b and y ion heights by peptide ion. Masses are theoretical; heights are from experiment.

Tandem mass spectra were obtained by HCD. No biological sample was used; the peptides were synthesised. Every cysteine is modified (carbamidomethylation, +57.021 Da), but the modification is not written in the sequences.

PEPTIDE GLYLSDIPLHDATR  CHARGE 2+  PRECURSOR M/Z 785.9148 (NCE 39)
171.113;110 "b2"
175.119;160 "y1"
276.167;40 "y2"
334.176;390 "b3"
347.204;490 "y3"
405.217;80 "y7++"
447.260;30 "b4"
461.759;20 "y8++"
462.231;140 "y4"
599.290;150 "y5"
649.319;20 "b6"
712.374;80 "y6"
809.426;999 "y7"
922.510;410 "y8"
1037.537;130 "y9"
1124.569;340 "y10"
1237.654;110 "y11"
1400.717;20 "y12"

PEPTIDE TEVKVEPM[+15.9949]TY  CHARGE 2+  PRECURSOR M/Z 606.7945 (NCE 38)
182.081;420 "y1"
231.098;999 "b2"
283.129;340 "y2"
330.166;160 "b3"
392.216;150 "b7++"
430.164;40 "y3"
458.261;60 "b4"
527.217;230 "y4"
557.329;220 "b5"
686.372;370 "b6"
783.425;70 "b7"
883.423;30 "y7"
930.460;40 "b8"
982.491;40 "y8"

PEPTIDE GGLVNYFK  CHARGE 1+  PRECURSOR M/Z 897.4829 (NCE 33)
147.113;290 "y1"
228.134;999 "b3"
294.181;789 "y2"
327.203;430 "b4"
441.246;160 "b5"
457.245;759 "y3"
571.287;759 "y4"
604.309;330 "b6"
670.356;220 "y5"
751.377;40 "b7"
783.440;50 "y6"
840.461;20 "y7"

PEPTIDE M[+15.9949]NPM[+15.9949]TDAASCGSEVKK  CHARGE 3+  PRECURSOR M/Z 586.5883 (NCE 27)
147.113;50 "y1"
262.086;240 "b2"
275.208;30 "y2"
374.276;20 "y3"
404.205;50 "y7++"
447.721;60 "y8++"
483.240;20 "y9++"
518.758;20 "y10++"
626.796;30 "y12++"
647.372;70 "y6"
700.313;80 "y13++"
748.840;999 "y14++"
793.286;40 "b7"
805.861;40 "y15++"
807.403;30 "y7"
894.435;80 "y8"
1036.509;20 "y10"
1252.584;20 "y12"

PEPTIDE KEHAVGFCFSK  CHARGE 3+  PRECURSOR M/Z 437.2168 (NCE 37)
147.113;453 "y1"
198.106;197 "b3++"
233.624;81 "b4++"
234.145;999 "y2"
258.145;151 "b2"
283.158;23 "b5++"
311.669;46 "b6++"
381.213;709 "y3"
385.203;105 "b7++"
395.204;801 "b3"
466.241;616 "b4"
541.244;755 "y4"
565.309;46 "b5"
622.331;81 "b6"
688.312;139 "y5"
745.334;581 "y6"
769.399;81 "b7"
844.402;93 "y7"
915.439;35 "y8"
929.430;23 "b8"

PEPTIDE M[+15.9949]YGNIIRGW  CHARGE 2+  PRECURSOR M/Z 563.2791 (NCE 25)
205.097;70 "y1"
262.119;110 "y2"
311.106;380 "b2"
368.127;140 "b3"
418.220;380 "y3"
432.723;70 "b7++"
461.234;30 "b8++"
482.170;140 "b4"
489.761;20 "y8++"
595.254;210 "b5"
644.388;250 "y5"
708.339;40 "b6"
758.431;270 "y6"
815.452;999 "y7"
864.440;60 "b7"
921.461;50 "b8"
978.516;160 "y8"

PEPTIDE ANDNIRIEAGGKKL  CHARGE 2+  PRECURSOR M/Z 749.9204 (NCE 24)
260.197;190 "y2"
388.292;20 "y3"
502.335;20 "y5"
573.372;80 "y6"
599.867;120 "y11++"
620.326;50 "b12++"
657.380;30 "y12++"
684.373;999 "b13++"
714.402;20 "y13++"
926.469;90 "b8"
997.506;40 "b9"
1054.528;40 "b10"
1111.549;60 "b11"
1239.644;260 "b12"

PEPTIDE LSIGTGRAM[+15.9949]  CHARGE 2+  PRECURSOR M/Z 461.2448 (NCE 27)
166.053;80 "y1"
201.123;260 "b2"
237.090;10 "y2"
276.134;10 "y5++"
361.187;100 "y7++"
371.229;20 "b4"
450.213;130 "y4"
551.261;190 "y5"
608.282;999 "y6"
721.366;350 "y7"
808.398;240 "y8"